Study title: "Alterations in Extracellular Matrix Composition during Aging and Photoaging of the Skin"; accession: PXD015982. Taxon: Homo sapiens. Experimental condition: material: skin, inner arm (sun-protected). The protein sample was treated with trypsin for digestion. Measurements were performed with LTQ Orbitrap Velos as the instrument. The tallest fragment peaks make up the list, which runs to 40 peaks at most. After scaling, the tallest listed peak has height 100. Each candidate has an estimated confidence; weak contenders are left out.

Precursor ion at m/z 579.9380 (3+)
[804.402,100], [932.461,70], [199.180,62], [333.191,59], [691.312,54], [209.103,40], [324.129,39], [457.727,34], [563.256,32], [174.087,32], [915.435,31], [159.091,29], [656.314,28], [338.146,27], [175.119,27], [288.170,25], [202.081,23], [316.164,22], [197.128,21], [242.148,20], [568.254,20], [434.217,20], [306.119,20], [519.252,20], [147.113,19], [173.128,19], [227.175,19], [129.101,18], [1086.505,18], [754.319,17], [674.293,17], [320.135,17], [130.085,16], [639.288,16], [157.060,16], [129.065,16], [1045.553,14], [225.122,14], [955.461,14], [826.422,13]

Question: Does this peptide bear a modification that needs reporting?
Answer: No modifications to list.

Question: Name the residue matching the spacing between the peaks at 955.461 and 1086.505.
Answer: The gap equals 131.044 and corresponds to methionine (M), which has a residue mass of 131.040.

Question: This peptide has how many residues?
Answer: A total of 15 residues.

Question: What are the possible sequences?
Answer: NSIEAHMEAVHADWK
Probability: 0.99
Other contenders: none found

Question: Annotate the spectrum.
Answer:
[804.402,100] unknown, [932.461,70] unknown, [199.180,62] unknown, [333.191,59] y2, [691.312,54] unknown, [209.103,40] unknown, [324.129,39] int HAD, [457.727,34] unknown, [563.256,32] unknown, [174.087,32] a2, [915.435,31] unknown, [159.091,29] immonium W, [656.314,28] y5, [338.146,27] int EAH, [175.119,27] unknown, [288.170,25] unknown, [202.081,23] b2, [316.164,22] y2-NH3, [197.128,21] unknown, [242.148,20] unknown, [568.254,20] unknown, [434.217,20] unknown, [306.119,20] unknown, [519.252,20] y4, [147.113,19] y1, [173.128,19] unknown, [227.175,19] unknown, [129.101,18] y1-H2O, [1086.505,18] y9, [754.319,17] unknown, [674.293,17] unknown, [320.135,17] int EAH-H2O, [130.085,16] y1-NH3, [639.288,16] y5-NH3, [157.060,16] unknown, [129.065,16] unknown, [1045.553,14] unknown, [225.122,14] unknown, [955.461,14] y8, [826.422,13] y7
Looks chimeric with: LLQLQEQMR (2+), giving 175.12 -> y1, 227.18 -> b2, 434.22 -> y3, 563.26 -> y4, 804.40 -> y6, 932.46 -> y7